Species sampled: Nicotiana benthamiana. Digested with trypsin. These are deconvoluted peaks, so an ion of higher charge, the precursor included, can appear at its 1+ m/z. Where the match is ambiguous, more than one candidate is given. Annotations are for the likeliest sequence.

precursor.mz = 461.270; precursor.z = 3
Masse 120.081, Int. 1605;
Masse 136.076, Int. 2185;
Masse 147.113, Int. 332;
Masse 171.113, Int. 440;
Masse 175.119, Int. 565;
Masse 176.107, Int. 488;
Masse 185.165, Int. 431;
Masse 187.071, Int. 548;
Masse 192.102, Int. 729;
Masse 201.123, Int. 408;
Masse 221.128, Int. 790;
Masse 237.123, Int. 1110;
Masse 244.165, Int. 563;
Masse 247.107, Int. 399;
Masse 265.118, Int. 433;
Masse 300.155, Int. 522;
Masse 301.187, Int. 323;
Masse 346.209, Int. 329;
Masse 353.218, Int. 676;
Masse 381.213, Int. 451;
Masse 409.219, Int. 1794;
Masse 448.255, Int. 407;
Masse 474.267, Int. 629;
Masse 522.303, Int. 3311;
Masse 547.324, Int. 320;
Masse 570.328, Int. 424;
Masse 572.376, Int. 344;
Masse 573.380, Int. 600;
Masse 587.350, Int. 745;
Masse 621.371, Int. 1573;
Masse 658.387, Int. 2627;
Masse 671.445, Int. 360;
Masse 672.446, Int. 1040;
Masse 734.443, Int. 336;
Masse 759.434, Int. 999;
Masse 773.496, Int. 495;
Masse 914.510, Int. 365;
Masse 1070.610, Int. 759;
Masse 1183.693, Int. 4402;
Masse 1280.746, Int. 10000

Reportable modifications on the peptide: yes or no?
No, none.

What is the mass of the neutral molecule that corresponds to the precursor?
1380.788 Da, from (m/z − 1.00728) × 3.

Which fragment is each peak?
y1 +K at 147.113; y2 +P at 244.165; y3 +G at 301.187; y4 +F at 448.255; y5 +V at 547.324; y10 at 914.510; y11 +R at 1070.610; y12 +L at 1183.693; y13 +P at 1280.746; a2 at 171.113; imm. F at 120.081

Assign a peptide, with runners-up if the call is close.
  TPLRPGGGVVFGPK 99%

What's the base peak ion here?
m/z 1280.746 corresponds to y13, i.e. the last 13 residues (PLRPGGGVVFGPK), charge 1+.

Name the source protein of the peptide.
Large ribosomal subunit protein uL4c (RPL4, O80361, Nicotiana tabacum), residues 124 to 137; it is shared, with other genes numbering 1.